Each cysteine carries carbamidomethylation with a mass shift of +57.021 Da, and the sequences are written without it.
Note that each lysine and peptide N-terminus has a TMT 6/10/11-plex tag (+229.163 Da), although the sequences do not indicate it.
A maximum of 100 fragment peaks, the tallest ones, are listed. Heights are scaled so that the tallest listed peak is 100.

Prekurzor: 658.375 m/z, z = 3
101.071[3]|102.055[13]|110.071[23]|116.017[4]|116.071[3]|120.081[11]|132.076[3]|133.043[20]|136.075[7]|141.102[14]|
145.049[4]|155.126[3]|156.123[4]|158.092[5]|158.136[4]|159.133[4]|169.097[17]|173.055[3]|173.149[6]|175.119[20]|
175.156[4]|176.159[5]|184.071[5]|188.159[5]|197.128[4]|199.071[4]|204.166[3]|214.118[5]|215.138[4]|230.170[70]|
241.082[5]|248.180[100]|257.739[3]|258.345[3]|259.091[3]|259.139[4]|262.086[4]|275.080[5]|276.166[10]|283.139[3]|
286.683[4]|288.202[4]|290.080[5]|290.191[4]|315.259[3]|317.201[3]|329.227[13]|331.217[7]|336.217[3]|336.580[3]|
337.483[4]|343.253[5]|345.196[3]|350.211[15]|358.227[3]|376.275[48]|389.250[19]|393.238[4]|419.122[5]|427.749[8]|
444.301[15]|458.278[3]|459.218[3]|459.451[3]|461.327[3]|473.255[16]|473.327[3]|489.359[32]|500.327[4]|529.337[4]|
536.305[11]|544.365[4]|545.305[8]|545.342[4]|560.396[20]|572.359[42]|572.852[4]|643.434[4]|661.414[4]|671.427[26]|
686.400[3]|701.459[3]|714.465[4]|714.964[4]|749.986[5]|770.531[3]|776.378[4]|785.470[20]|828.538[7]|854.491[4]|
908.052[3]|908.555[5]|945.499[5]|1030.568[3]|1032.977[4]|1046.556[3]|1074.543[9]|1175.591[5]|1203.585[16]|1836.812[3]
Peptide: TLQVNCEEIPALK - very strong
Modifications: only the fixed ones
Molecular formula: C81[13C]8H151N19[15N]2O26S
Share of listed intensity explained: 42%
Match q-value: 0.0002
Precursor neutral mass: 1972.103 Da
Residues the ladder does not order: none
Fragment assignments: y1 = 376.28, y2 = 489.36, y3 = 560.40, y4²⁺ = 329.23, y5 = 770.53, b1 = 331.22, b2 = 444.30, b3 = 572.36, b4 = 671.43, b5 = 785.47, b6 = 945.50, b7 = 1074.54, b8 = 1203.59, a3 = 544.37, a4 = 643.43, a8 = 1175.59, int(CEE) = 419.12, imm(Q) = 101.07, imm(E) = 102.06, imm(C(cam)) = 133.04, tag ion = 230.17

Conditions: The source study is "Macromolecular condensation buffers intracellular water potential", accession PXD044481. Sample species: Mus musculus. Protease for the digest: trypsin. Fragment spectra were generated by HCD and measured on Q Exactive.